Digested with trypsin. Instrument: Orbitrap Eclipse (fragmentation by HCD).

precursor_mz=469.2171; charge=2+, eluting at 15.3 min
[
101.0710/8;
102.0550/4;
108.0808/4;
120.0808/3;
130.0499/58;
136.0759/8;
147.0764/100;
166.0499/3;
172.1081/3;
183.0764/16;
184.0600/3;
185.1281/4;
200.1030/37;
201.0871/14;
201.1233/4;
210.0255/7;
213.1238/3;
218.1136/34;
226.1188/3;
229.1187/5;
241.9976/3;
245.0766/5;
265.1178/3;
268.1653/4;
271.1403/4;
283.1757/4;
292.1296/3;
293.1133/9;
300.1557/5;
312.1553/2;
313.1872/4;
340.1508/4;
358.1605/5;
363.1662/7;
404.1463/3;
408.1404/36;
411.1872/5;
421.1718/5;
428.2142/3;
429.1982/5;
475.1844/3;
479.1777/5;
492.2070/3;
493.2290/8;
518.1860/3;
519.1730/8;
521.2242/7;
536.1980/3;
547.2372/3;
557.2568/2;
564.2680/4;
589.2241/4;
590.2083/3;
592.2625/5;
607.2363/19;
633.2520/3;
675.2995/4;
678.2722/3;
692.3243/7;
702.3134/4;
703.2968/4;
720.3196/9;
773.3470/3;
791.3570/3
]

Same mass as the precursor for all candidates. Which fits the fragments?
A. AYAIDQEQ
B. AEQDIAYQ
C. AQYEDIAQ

C = AQYEDIAQ. The b and y ion matches total 2 for A, 4 for B and 8 for C.

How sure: 99%
Explained peaks: 147.0764 (y1); 218.1136 (y2); 200.1030 (b2); 363.1662 (b3); 492.2070 (b4); 607.2363 (b5); 720.3196 (b6); 791.3570 (b7); 130.0499 (y1-NH3); 201.0871 (y2-NH3); 313.1872 (y3-H2O); 428.2142 (y4-H2O); 429.1982 (y4-NH3); 557.2568 (y5-H2O); 183.0764 (b2-NH3); 475.1844 (b4-NH3); 589.2241 (b5-H2O); 590.2083 (b5-NH3); 702.3134 (b6-H2O); 703.2968 (b6-NH3); 773.3470 (b7-H2O); 172.1081 (a2); 692.3243 (a6); 185.1281 (internal-IA); 201.1233 (internal-DI-CO); 229.1187 (internal-DI); 245.0766 (internal-ED); 265.1178 (internal-YE-CO); 292.1296 (internal-QY); 293.1133 (internal-YE); 300.1557 (internal-DIA); 340.1508 (internal-EDI-H2O); 358.1605 (internal-EDI); 408.1404 (internal-YED); 421.1718 (internal-QYE); 521.2242 (internal-YEDI); 536.1980 (internal-QYED); 101.0710 (imm. Q); 102.0550 (imm. E); 136.0759 (imm. Y)